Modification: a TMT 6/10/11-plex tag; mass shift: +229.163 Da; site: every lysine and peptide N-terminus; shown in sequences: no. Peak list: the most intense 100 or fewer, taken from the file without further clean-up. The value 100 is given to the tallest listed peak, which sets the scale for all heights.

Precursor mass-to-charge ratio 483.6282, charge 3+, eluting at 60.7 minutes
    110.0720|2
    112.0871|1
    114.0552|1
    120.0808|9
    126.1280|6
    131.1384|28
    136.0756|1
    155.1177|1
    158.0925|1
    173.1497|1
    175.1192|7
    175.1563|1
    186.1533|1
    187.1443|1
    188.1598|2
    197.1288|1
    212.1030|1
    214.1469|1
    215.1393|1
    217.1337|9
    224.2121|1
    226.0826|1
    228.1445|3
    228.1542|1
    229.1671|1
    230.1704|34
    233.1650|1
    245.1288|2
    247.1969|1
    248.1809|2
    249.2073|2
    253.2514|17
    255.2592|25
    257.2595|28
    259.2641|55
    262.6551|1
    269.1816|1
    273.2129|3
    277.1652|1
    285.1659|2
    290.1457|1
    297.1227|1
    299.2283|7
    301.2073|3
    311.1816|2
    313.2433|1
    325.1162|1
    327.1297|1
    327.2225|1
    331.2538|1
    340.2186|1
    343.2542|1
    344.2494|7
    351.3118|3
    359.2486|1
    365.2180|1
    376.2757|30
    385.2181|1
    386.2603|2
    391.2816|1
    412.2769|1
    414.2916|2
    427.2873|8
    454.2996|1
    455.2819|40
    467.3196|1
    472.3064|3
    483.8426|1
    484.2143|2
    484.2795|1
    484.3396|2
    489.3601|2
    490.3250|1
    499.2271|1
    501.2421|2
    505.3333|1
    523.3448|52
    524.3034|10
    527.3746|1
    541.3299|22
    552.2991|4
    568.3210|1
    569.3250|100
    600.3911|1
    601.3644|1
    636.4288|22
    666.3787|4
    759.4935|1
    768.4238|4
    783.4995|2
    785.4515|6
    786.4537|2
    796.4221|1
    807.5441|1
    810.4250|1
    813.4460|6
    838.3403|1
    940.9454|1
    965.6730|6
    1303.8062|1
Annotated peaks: immonium F at 120.0808; reporter at 126.1280; reporter at 131.1384; NP internal at 212.1030; PF-28 internal at 217.1337; tag ion at 230.1704; PF internal at 245.1288; a1 at 299.2283; b1 at 327.2225; y1-17 at 359.2486; y1 at 376.2757; a2 at 427.2873; b2 at 455.2819; y2-18 at 505.3333; y2 at 523.3448; a3 at 541.3299; b3-17 at 552.2991; b3 at 569.3250; y3 at 636.4288; b4 at 666.3787; y4 at 783.4995; a5 at 785.4515; a5 13C at 786.4537; b5-17 at 796.4221; b5 at 813.4460
Candidates, best first: {"PQNPFIFK": 0.99}
Elemental formula: C65[13C]8H111N13[15N]2O15; Calculated mass: 1447.8593 Da; Error: +2.4 ppm; Share of listed intensity explained: 62%; Bond coverage: 7 of 7; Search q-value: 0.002; Precursor neutral mass: 1447.863 Da; Peptide ends: one end was not made by the enzyme

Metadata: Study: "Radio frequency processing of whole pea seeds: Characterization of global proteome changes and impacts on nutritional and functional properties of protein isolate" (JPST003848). Species: Lathyrus oleraceus subsp. oleraceus. The sample: material: seed protein isolate. Cleavage enzyme: trypsin. The peptides were measured on Q Exactive.